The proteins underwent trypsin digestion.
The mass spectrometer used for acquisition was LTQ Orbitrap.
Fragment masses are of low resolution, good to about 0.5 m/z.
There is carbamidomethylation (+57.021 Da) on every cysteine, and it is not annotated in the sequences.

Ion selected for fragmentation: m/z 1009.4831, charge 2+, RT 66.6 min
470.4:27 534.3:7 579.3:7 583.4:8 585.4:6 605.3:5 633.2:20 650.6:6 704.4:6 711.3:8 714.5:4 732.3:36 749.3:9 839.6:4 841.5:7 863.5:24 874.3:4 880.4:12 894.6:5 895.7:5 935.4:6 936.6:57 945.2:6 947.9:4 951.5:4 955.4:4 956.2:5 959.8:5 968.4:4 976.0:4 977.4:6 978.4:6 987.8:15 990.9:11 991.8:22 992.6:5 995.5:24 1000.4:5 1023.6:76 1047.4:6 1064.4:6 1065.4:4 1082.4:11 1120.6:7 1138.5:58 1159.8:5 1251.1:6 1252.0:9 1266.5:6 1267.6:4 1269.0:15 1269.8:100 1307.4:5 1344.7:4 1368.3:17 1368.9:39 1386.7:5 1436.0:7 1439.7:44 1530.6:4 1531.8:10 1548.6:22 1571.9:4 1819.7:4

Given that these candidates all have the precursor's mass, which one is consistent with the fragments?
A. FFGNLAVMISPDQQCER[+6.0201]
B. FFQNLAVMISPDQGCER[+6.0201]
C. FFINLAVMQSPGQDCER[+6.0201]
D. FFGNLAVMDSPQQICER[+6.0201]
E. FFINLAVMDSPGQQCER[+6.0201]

Best fit: D

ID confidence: 0.99
Marked peaks: 470.4 = y3, 579.3 = b5, 583.4 = y4, 633.2 = b6-NH3, 650.6 = b6, 711.3 = y5, 732.3 = b7-NH3, 749.3 = b7, 839.6 = y6, 863.5 = b8-NH3, 880.4 = b8, 936.6 = y7, 977.4 = b9-H2O, 978.4 = b9-NH3, 995.5 = b9, 1023.6 = y8, 1064.4 = b10-H2O, 1082.4 = b10, 1120.6 = y9-H2O, 1138.5 = y9, 1269.8 = y10, 1368.9 = y11, 1439.7 = y12, 1531.8 = b14-NH3, 1548.6 = b14